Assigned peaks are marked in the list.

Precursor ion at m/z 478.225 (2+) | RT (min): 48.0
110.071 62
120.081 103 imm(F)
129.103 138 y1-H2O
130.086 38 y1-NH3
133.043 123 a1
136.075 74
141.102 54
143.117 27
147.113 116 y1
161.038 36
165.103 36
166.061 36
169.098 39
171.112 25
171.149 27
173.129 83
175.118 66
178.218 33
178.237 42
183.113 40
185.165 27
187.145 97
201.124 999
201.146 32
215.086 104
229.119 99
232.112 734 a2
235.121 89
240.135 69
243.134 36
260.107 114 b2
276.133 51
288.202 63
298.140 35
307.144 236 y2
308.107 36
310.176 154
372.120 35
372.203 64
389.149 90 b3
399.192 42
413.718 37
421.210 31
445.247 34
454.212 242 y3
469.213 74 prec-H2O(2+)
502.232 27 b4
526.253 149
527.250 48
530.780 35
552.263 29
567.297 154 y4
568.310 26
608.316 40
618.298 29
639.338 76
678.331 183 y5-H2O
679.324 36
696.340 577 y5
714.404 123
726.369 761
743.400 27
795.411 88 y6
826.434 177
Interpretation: C[Carbamidomethyl]VEIFC[Carbamidomethyl]K
Probability correct: 0.99
PTMs: carbamidomethylation on C1 and carbamidomethylation on C6
Chemical formula: C41H66N10O12S2
Theoretical neutral mass: 954.4303 Da
Explained intensity: 41%
Backbone bonds with an ion: 6 of 6
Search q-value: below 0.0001

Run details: Proteins were cut into peptides with trypsin. Instrument: Orbitrap Fusion Lumos; fragmentation: HCD.